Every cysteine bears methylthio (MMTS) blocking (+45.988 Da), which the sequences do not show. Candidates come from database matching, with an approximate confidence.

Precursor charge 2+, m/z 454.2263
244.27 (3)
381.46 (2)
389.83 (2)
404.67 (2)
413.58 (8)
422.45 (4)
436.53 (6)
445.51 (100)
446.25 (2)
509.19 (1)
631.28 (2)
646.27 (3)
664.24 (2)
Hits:
1) EM[Oxidation]HIHPK - 99%
PTMs: oxidation on M2 | Theoretical neutral mass: 906.4382 Da | Precursor mass error: -0.1 ppm | Intensity explained: 80% | Residues whose order the peaks leave open: E1-H5, P6-K7
Annotated peaks: parent-H2O(2+) = 445.51, y2 = 244.27, b5-H2O = 646.27, b5 = 664.24, b4-H2O = 509.19

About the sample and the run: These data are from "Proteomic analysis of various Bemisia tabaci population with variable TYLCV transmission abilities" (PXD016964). Source species: Bemisia tabaci. The sample: material: whole adult insects; medium: cotton seedlings. Proteins were subjected to digestion with trypsin. Tandem mass spectra were obtained on LTQ Orbitrap Velos. Low-resolution MS/MS; allow 0.5 m/z on fragment masses.